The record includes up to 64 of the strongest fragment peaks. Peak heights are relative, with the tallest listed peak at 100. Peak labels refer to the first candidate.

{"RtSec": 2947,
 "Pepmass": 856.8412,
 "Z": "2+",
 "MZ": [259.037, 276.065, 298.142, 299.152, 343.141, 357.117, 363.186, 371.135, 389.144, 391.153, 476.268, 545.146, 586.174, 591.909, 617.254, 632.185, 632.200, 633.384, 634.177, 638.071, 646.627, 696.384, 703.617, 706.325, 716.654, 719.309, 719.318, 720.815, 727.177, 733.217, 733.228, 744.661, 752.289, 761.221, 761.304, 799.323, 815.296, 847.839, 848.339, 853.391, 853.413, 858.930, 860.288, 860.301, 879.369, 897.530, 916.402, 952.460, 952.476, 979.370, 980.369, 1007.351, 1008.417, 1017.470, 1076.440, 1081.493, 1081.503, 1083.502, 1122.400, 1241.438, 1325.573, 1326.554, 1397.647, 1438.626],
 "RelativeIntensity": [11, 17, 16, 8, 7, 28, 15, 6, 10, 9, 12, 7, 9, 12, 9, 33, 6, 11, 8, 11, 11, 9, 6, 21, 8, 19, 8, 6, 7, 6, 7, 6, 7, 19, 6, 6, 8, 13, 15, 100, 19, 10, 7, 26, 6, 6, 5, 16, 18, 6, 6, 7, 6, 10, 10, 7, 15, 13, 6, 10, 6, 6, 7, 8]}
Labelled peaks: 363.186 is y3 +ESK, 476.268 is y4 +L, 706.325 is y6 +DD, 853.391 is y7 +F, 952.460 is y8 +V, 1081.503 is y9 +E, 719.309 is y11++ +LY[Phospho], 799.323 is y12++ +C[Carbamidomethyl], 276.065 is b2 +DC[Carbamidomethyl], 389.144 is b3 +L, 632.185 is b4 +Y[Phospho], 761.221 is b5 +E, 860.288 is b6 +V, 1007.351 is b7 +F, 1122.400 is b8 +D, 371.135 is b3-H2O, 733.228 is a5, 847.839 is prec-H2O++, 848.339 is prec-NH3++
Matches:
1) DC[Carbamidomethyl]LY[Phospho]EVFDDLESK: 0.99
Mods: carbamidomethylation on C2 and phosphorylation on Y4 | Formula: C71H106N15O30PS | Precursor mass error: -0.6 ppm | Share of listed intensity explained: 45% | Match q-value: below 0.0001 | Source protein: Protein FAM118B (FAM118B, Q9BPY3) | Organism: Homo sapiens | Precursor neutral mass: 1711.668 Da

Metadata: Sample organism: Homo sapiens. Conditions of this sample: strain: HEK293T; material: cell lysate; extract: TiO2 phosphopeptide enrichment. The digestion used trypsin.